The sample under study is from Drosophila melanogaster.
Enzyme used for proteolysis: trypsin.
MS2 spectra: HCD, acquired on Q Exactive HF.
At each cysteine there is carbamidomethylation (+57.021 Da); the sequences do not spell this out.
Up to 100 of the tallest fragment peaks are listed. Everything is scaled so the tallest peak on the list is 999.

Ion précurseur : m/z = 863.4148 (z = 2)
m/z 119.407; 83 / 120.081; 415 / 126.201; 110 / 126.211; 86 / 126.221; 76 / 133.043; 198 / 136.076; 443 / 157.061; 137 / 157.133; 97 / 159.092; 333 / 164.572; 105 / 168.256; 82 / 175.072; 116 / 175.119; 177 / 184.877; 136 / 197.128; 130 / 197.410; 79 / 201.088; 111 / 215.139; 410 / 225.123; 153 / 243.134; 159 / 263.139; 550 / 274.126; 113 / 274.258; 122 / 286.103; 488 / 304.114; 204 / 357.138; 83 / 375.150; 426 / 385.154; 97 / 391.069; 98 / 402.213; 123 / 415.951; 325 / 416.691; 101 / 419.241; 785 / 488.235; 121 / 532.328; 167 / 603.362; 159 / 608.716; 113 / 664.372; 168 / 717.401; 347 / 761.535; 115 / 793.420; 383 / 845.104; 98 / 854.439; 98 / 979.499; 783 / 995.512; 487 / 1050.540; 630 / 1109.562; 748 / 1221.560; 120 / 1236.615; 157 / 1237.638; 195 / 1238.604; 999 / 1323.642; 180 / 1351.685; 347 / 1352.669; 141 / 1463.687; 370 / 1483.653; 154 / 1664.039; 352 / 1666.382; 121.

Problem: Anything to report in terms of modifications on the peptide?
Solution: No modification to report.

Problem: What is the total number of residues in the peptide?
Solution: Number of residues: 13.

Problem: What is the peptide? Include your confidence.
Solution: EICSWAWEFLTQR - 0.90

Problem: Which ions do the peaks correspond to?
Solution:
  120.081 immonium F
  133.043 immonium C(cam)
  159.092 immonium W
  175.119 y_1
  215.139 a_2
  225.123 b_2-18
  243.134 b_2
  385.154 b_3-18
  664.372 y_5
  793.420 y_6
  979.499 y_7
  1050.540 y_8
  1236.615 y_9
  1323.642 y_10

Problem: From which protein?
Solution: Alanine--tRNA ligase, cytoplasmic (AlaRS, Q9VLM8), residues 112 to 124; it is shared, with other genes numbering 1.